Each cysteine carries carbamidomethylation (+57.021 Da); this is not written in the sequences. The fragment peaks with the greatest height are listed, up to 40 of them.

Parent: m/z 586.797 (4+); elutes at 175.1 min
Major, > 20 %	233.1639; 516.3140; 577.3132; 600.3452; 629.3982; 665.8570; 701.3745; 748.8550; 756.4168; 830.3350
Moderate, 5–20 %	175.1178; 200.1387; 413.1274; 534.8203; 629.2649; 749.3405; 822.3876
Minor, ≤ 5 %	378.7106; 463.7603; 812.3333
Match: THGDFASNIAMMLAKPAGMKPR (confidence 0.90)
Explained intensity: 59%
Species: Pseudomonas putida
Order not fixed by the main ion series: T1-A6, S7-N8, L13-K15, P16-P21
Assignments:
756.4168 → y7
600.3452 → y11²⁺
830.3350 → b8
701.3745 → y13²⁺
665.8570 → y12²⁺
534.8203 → y10²⁺
200.1387 → int(AK)
629.2649 → b6
175.1178 → y1
378.7106 → y7²⁺
812.3333 → b8-H2O

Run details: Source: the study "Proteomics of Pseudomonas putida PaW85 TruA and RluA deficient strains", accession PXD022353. Organism of origin: Pseudomonas putida KT2440. Experimental condition: strain: PaW85 (KT2440 isogenic); material: whole cells; genotype: rluA deletion; medium: M9 glucose + casamino acids; time: mid-log phase. The peptides come from proteins digested with trypsin. The instrument was LTQ Orbitrap XL.